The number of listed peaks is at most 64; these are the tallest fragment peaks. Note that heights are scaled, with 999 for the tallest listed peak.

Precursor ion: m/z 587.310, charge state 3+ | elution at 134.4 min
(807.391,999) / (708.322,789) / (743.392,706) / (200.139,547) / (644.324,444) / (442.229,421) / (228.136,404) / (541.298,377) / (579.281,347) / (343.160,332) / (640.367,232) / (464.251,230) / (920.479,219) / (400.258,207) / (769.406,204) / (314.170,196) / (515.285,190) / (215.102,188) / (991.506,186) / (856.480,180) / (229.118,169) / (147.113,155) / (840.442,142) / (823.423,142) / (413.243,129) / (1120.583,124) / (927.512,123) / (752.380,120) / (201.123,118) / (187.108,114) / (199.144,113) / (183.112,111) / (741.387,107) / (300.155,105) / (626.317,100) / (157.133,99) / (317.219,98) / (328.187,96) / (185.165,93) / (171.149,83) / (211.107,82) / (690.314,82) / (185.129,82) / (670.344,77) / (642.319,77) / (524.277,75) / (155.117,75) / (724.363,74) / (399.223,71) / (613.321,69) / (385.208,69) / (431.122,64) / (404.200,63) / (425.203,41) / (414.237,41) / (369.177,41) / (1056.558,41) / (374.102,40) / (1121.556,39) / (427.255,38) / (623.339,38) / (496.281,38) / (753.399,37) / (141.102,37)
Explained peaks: 807.391 (y7), 708.322 (y6), 743.392 (y7-CH4SO), 200.139 (a2), 644.324 (y6-CH4SO), 442.229 (b4), 228.136 (b2), 541.298 (b5), 579.281 (y5), 343.160 (b3), 640.367 (b6), 464.251 (y4), 920.479 (y8), 400.258 (y4-CH4SO), 769.406 (b7), 314.170 (DVV internal), 515.285 (y5-CH4SO), 215.102 (DV internal), 991.506 (y9), 856.480 (y8-CH4SO), 229.118 (LD internal), 147.113 (y1), 840.442 (b8), 927.512 (y9-CH4SO), 752.380 (b7-NH3), 201.123 (LD-CO internal), 187.108 (DV-CO internal), 199.144 (VV internal), 300.155 (VEA internal), 157.133 (AI-CO internal), 317.219 (y3), 328.187 (LDV internal), 171.149 (VV-CO internal), 211.107 (b2-NH3), 690.314 (y6-H2O), 185.129 (AI internal), 524.277 (b5-NH3), 399.223 (VVEA internal), 404.200 (y7^2), 425.203 (b4-NH3), 414.237 (a4), 1056.558 (y10-CH4SO), 427.255 (LDVV internal), 623.339 (b6-NH3)
ID: NLDVVVEAIVEDM[Oxidation]GIK (99%)
Modifications: oxidation on M13
Chemical formula: C76H130N18O27S
Matched intensity: 86%
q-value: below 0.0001

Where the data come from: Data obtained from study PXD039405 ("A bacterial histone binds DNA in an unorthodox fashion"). Experimental condition: organism: Bdellovibrio bacteriovorus; material: cells; extract: whole cell extract; method: Q Exactive, HCD, 120 min gradient. The protease used was trypsin. Frag. method: HCD.